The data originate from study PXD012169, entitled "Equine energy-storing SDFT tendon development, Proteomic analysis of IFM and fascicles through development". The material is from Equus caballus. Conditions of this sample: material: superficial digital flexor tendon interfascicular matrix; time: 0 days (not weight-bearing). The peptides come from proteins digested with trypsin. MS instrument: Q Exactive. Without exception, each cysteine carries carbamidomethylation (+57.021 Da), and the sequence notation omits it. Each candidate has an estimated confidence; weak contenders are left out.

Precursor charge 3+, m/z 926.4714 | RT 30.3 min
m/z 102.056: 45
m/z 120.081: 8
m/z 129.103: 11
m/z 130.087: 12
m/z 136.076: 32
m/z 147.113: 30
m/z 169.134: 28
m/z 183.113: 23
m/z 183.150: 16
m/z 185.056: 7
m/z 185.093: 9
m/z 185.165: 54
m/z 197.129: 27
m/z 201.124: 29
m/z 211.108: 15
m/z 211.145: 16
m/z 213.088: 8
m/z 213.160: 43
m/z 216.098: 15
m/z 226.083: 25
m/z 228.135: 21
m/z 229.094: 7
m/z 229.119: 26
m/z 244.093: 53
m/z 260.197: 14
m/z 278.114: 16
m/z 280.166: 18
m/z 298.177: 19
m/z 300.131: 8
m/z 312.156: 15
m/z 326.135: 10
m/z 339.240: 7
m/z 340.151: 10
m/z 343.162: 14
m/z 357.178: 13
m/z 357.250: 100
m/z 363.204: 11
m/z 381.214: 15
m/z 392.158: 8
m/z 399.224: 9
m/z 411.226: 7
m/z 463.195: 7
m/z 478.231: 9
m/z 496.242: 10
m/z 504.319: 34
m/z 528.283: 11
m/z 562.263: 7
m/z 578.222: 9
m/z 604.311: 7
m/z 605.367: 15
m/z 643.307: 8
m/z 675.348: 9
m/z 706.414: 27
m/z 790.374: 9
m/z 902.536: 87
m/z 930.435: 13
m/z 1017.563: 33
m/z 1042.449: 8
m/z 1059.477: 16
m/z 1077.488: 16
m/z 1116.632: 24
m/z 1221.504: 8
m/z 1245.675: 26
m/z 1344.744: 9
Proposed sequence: IVYNNADGTEINEVEVDPVTTFPLK
Chance of being right: 99%
Mods: none | Elemental formula: C124H193N29O43 | Precursor mass error: +4.2 ppm | Protein match: Collagen alpha-1(XIV) chain (COL14A1, A0A9L0RD15) | Protein's organism: Equus caballus | Order not shown by the fragments: I1-V2, Y3-N5, G8-E10, I11-E13, P18-V19
Fragment annotation:
147.113	y1
260.197	y2
357.250	y3
504.319	y4
605.367	y5
706.414	y6
902.536	y8
1017.563	y9
1116.632	y10
1245.675	y11
1344.744	y12
213.160	b2
604.311	b5
675.348	b6
790.374	b7
1077.488	b10
129.103	y1-H2O
130.087	y1-NH3
339.240	y3-H2O
930.435	b9-H2O
1059.477	b10-H2O
185.165	a2
169.134	PV-CO internal
183.113	VT-H2O internal
183.150	PL-CO internal
185.093	DP-CO internal
197.129	PV internal
201.124	VT internal
211.108	EV-H2O internal
211.145	PL internal
213.088	DP internal
216.098	NE-CO internal
226.083	NE-H2O internal
228.135	IN internal
229.094	NN internal
229.119	EV internal
244.093	NE internal
278.114	YN internal
280.166	PVT-H2O internal
298.177	PVT internal
300.131	NNA internal
312.156	VDP internal
343.162	NEV internal
357.178	EIN internal
392.158	YNN internal
399.224	PVTT internal
411.226	VDPV internal
463.195	YNNA internal
102.056	E immonium
120.081	F immonium
136.076	Y immonium